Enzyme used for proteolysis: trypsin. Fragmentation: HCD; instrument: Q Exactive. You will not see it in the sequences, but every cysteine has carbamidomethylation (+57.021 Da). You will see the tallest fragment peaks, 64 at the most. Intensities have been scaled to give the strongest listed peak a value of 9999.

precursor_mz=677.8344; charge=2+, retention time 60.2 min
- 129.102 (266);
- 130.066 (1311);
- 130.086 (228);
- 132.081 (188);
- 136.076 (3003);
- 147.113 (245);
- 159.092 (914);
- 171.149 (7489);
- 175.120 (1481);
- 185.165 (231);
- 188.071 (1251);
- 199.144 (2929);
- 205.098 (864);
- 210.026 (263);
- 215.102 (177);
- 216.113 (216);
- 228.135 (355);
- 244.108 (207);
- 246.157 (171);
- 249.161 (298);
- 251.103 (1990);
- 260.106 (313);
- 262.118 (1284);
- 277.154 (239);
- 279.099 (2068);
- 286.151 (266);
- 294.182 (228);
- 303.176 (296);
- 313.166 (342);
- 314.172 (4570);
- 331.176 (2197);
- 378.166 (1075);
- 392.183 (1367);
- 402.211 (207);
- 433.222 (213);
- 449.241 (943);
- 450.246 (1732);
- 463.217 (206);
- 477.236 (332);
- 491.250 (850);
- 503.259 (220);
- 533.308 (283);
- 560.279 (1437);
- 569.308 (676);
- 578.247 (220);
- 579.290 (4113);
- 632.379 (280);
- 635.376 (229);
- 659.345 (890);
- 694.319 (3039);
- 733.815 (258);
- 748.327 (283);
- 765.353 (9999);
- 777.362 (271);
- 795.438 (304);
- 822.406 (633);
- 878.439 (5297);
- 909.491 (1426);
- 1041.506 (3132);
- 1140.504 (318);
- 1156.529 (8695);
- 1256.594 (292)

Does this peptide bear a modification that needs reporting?
Nope.

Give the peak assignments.
immonium Y = 136.076; a2 = 171.149; y1 = 175.120; b2 = 199.144; internal VD = 215.102; internal YL-CO = 249.161; internal DY-CO = 251.103; internal YL = 277.154; internal DY = 279.099; y2-NH3 = 286.151; y2 = 303.176; b3 = 314.172; internal VDY = 378.166; internal DYL = 392.183; y3-NH3 = 433.222; a4 = 449.241; y3 = 450.246; internal DYLA = 463.217; b4 = 477.236; internal VDYL = 491.250; y4 = 579.290; y5 = 694.319; y6-NH3 = 748.327; y6 = 765.353; y7 = 878.439; y8 = 1041.506; y9 = 1156.529

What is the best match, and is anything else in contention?
VVDYLADEFQR (prob. 99%)

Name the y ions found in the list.
y1, y2, y3, y4, y5, y6, y7, y8 and y9.